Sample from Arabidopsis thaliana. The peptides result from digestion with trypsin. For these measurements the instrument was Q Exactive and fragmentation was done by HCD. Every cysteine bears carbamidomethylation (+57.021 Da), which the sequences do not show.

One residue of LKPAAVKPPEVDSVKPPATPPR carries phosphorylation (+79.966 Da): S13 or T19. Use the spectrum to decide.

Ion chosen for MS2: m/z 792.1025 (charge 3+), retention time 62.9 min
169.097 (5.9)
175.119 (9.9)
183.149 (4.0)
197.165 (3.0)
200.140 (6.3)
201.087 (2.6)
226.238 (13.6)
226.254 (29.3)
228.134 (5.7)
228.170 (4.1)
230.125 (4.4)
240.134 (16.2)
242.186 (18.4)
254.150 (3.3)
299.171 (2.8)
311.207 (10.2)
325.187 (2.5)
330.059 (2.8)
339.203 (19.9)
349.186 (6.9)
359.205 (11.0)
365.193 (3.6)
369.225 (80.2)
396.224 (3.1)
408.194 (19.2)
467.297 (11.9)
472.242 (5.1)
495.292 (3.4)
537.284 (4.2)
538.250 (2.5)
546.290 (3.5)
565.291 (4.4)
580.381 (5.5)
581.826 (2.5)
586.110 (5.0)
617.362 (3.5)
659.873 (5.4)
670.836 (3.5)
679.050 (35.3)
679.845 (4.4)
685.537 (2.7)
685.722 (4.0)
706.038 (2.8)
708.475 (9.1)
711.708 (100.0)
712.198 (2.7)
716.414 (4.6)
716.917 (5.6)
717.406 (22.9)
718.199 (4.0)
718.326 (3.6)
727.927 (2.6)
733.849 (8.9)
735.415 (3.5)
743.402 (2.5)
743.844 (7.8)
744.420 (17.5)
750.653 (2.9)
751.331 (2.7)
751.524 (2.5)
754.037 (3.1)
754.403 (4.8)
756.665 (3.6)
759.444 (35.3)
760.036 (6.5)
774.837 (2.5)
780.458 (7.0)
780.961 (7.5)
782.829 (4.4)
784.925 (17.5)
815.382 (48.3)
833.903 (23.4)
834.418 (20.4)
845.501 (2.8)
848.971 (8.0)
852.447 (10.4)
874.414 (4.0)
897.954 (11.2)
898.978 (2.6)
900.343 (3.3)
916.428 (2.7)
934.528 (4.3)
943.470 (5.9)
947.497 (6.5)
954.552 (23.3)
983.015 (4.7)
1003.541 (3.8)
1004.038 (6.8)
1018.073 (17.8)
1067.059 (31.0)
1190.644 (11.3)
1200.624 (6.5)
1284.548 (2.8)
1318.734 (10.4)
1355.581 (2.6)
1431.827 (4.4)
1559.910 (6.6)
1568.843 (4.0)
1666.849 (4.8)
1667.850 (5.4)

A modification at T19 accounts for y7++ at 408.194, b15++ at 780.458 and y7+ at 815.382, whereas one at S13 does not. The modification is assigned to T19: LKPAAVKPPEVDSVKPPAT[+79.9663]PPR.

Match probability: 99%
Fragment ions: [(169.097, "internal PA"), (175.119, "y1+"), (228.170, "internal VK"), (240.134, "internal PAA"), (242.186, "b2+"), (339.203, "internal PAAV"), (359.205, "y7-H3PO4++"), (369.225, "y3+"), (408.194, "y7++"), (467.297, "internal PAAVK"), (472.242, "y8++"), (538.250, "internal PPEVD"), (565.291, "y10++"), (580.381, "b6+"), (708.475, "b7+"), (711.708, "y20+++"), (716.414, "b14++"), (716.917, "b14++ iso1"), (717.406, "y7-H3PO4+"), (718.326, "y6+"), (754.403, "y21+++"), (759.444, "prec-H3PO4+++"), (780.458, "b15++"), (780.961, "b15++ iso1"), (784.925, "y15-H3PO4++"), (815.382, "y7+"), (833.903, "y15++"), (845.501, "y8-H3PO4+"), (848.971, "y16-H3PO4++"), (897.954, "y16++"), (943.470, "y8+"), (947.497, "y17++"), (954.552, "b19-H3PO4++"), (983.015, "y18++"), (1003.541, "b19++"), (1004.038, "b19++ iso1"), (1018.073, "y20-H3PO4++"), (1067.059, "y20++"), (1431.827, "b14+"), (1559.910, "b15+"), (1568.843, "y15-H3PO4+")]